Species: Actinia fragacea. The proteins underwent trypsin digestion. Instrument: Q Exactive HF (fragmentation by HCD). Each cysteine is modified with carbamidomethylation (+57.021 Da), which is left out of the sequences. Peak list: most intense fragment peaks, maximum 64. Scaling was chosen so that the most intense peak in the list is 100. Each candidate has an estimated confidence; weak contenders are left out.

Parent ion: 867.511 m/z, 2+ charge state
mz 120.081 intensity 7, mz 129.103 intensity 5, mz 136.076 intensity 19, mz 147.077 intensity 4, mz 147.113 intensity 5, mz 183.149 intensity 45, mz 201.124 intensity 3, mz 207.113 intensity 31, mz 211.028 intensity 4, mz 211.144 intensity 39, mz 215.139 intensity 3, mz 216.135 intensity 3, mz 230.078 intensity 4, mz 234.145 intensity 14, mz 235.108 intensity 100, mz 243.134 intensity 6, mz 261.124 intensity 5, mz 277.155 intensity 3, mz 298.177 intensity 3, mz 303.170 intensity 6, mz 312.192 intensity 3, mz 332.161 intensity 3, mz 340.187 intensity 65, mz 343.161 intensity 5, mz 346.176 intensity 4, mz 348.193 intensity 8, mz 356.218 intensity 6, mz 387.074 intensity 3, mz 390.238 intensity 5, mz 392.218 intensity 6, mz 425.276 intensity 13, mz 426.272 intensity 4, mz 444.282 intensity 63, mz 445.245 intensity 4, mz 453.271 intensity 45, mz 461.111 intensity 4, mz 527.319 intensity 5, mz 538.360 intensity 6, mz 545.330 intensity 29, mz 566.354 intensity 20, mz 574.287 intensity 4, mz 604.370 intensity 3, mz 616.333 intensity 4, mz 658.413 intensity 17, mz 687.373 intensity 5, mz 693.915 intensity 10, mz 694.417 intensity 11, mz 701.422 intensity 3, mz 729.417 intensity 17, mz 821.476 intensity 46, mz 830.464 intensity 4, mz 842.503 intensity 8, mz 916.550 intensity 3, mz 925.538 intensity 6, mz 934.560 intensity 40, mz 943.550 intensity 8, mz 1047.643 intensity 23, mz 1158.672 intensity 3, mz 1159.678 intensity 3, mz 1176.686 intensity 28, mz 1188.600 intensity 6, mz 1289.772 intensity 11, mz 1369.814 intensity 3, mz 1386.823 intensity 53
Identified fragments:
* 147.11 = y1 +K
* 234.15 = y2 +S
* 444.28 = y4 +PL
* 545.33 = y5 +T
* 658.41 = y6 +L
* 821.48 = y7 +Y
* 934.56 = y8 +I
* 1047.64 = y9 +I
* 1176.69 = y10 +E
* 1289.77 = y11 +L
* 1386.82 = y12 +P
* 693.92 = y12²⁺
* 235.11 = b2 +YA
* 348.19 = b3 +I
* 445.25 = b4 +P
* 687.37 = b6 +LE
* 129.10 = y1-H2O
* 216.14 = y2-H2O
* 426.27 = y4-H2O
* 527.32 = y5-H2O
* 916.55 = y8-H2O
* 1158.67 = y10-H2O
* 207.11 = a2
* 183.15 = int(IP-CO)
* 201.12 = int(LS)
* 211.14 = int(IP)
* 215.14 = int(LT)
* 243.13 = int(LE)
* 277.16 = int(IY)
* 298.18 = int(PLS)
* 312.19 = int(LTP)
* 340.19 = int(PLE)
* 356.22 = int(LEI)
* 390.24 = int(IIY)
* 425.28 = int(LTPL)
* 453.27 = int(IPLE)
* 566.35 = int(PLEII)
* 729.42 = int(PLEIIY)
* 136.08 = imm Y
* 694.42 = y12²⁺ 13C
* 1159.68 = y10-H2O 13C
Matches:
- YAIPLEIIYLTPLSK, confident, 99%
Modifications: none | Chemical formula: C85H136N16O22 | Calculated mass: 1733.0015 Da | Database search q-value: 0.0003 | Neutral mass: 1733.007 Da | Termini: one end was not made by the enzyme